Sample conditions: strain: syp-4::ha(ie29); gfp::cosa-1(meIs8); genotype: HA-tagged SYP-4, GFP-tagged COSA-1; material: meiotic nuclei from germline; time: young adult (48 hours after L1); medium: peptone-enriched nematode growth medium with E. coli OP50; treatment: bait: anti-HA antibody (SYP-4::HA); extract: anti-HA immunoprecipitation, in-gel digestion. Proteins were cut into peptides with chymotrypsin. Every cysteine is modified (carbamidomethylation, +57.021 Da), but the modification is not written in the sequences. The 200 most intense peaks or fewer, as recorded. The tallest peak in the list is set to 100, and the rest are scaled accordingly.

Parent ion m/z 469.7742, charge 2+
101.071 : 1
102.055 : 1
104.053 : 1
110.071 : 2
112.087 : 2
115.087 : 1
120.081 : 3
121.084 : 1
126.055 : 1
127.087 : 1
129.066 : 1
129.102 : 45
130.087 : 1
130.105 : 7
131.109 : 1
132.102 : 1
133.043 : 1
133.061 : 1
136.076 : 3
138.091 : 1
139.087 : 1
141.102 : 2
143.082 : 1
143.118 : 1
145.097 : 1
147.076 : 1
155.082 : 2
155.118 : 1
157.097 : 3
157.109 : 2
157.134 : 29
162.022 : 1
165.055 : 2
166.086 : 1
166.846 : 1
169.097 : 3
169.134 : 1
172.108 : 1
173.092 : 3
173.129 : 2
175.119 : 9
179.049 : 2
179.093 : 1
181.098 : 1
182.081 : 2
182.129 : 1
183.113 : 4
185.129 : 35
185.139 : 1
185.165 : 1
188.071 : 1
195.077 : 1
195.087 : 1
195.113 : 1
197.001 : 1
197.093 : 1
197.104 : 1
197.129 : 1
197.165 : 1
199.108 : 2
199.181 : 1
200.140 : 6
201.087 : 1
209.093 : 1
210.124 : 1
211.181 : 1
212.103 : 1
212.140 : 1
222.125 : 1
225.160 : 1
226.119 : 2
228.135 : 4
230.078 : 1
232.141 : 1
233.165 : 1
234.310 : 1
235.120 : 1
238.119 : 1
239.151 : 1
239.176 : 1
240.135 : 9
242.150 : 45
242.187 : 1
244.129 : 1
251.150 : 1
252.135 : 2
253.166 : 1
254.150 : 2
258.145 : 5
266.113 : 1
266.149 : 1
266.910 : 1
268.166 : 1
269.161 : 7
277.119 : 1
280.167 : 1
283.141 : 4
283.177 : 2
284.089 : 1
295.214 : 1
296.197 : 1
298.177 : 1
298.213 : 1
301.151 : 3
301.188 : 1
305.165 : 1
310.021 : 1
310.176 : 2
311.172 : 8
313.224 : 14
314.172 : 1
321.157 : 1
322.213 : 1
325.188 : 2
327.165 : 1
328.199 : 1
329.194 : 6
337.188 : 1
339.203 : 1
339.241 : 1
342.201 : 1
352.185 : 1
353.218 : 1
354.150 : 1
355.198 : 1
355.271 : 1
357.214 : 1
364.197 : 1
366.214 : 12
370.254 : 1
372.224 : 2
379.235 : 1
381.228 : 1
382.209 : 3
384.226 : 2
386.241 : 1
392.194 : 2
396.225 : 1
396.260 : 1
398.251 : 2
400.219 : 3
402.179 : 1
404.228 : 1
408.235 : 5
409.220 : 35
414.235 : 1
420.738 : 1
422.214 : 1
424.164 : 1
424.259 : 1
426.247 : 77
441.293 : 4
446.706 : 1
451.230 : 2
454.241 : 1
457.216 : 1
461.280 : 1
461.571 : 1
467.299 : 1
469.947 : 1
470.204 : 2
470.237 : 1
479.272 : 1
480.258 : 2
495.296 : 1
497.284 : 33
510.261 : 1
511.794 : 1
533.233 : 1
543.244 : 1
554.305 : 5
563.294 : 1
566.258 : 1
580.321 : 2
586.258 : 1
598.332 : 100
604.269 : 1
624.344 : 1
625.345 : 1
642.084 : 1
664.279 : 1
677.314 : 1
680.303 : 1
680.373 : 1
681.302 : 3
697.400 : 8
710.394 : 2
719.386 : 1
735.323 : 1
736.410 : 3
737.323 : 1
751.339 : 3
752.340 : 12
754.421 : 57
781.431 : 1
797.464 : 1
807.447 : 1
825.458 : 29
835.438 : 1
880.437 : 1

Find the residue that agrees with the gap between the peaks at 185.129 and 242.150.
The interval measures 57.021 and matches glycine (G), residue mass 57.021.

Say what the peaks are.
175.119: y1 +R
232.141: y2 +G
329.194: y3 +P
426.247: y4 +P
497.284: y5 +A
598.332: y6 +T
697.400: y7 +V
754.421: y8 +G
825.458: y9 +A
185.129: b2 +IA
242.150: b3 +G
157.109: y1-H2O
408.235: y4-H2O
409.220: y4-NH3
480.258: y5-NH3
580.321: y6-H2O
680.373: y7-NH3
736.410: y8-H2O
807.447: y9-H2O
404.228: y9-H2O++
424.259: b5-H2O
495.296: b6-H2O
157.134: a2
101.071: AG-CO internal
127.087: PG-CO internal
129.066: AG internal
129.102: GV-CO internal
141.102: AP-CO internal
145.097: TA-CO internal
155.082: PG internal
157.097: GV internal
169.097: AP internal
173.092: TA internal
195.113: PP internal
228.135: AGV internal
240.135: GVT-H2O internal
252.135: PPG internal
258.145: GVT internal
266.149: APP internal
112.087: imm R-NH3
130.105: GV-CO internal isotope
131.109: GV-CO internal 2nd isotope

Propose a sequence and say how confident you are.
#1 IAGVTAPPGR | 99%

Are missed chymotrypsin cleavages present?
No site was missed.

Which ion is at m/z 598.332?
The peak at m/z 598.332 is y6: the last 6 residues (TAPPGR), charge 1+.